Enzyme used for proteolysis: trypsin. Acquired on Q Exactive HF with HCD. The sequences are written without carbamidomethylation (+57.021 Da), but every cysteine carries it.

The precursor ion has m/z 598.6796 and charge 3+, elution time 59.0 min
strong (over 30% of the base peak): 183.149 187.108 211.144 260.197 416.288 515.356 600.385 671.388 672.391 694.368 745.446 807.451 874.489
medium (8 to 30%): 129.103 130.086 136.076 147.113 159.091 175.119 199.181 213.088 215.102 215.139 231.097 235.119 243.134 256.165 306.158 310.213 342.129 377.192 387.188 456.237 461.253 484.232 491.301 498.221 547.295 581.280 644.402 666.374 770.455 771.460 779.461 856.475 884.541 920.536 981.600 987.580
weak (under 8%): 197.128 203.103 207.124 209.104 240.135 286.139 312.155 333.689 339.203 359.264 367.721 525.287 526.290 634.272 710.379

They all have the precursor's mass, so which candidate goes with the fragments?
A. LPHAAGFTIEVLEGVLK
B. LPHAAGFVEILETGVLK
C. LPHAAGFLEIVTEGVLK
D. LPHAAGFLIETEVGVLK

Candidate D. b and y ion matches: 7 for A, 7 for B, 11 for C and 14 for D.

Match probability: 99%
Fragment annotation: 211.144 b2, 694.368 b7, 807.451 b8, 874.489 y8, 183.149 a2, 745.446 y7, 260.197 y2, 416.288 y4, 515.356 y5, 147.113 y1, 129.103 y1-H2O, 856.475 y8-H2O, 666.374 a7, 235.119 int PH, 581.280 int PHAAGF, 644.402 y6, 987.580 y9, 779.461 a8, 243.134 int IE, 231.097 int ET, 306.158 int PHA, 547.295 b6, 920.536 b9, 215.139 int IE-CO, 256.165 int VGV, 377.192 int PHAA, 387.188 int TEVG, 213.088 int ET-H2O, 130.086 y1-NH3, 209.104 int HA, 207.124 int PH-CO, 359.264 y3, 286.139 int EVG, 203.103 int ET-CO
Probably co-isolated: DVPLVPLWQK/2 at m/z 597.85, with 215.102 b2, 312.155 b3, 461.253 y3, 671.388 y5, 770.455 y6